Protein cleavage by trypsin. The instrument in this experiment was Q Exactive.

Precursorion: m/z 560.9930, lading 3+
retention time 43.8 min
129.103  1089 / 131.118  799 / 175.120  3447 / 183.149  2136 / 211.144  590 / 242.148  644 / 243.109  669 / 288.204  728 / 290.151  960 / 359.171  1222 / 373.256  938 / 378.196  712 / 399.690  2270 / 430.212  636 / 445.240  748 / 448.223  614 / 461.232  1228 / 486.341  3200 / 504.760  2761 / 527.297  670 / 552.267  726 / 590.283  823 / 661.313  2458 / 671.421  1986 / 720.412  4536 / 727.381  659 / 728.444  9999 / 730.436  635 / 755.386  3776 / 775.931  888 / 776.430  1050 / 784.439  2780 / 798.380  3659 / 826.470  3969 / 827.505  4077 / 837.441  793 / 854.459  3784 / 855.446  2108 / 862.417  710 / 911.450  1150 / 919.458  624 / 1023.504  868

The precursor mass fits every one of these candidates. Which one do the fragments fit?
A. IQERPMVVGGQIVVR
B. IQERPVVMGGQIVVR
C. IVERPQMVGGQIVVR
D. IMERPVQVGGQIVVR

The answer is A, IQERPMVVGGQIVVR.

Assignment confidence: confident, 99%
Fragment annotation: 175.12: y1, 242.15: b2, 243.11: int. GGQ, 373.26: y3, 378.20: b6^2+, 486.34: y4, 527.30: b4, 671.42: y6, 720.41: y13^2+, 728.44: y7, 755.39: b6, 775.93: y14-17^2+, 776.43: y14-17^2+ isotope, 784.44: y14^2+, 827.51: y8, 837.44: b7-17, 854.46: b7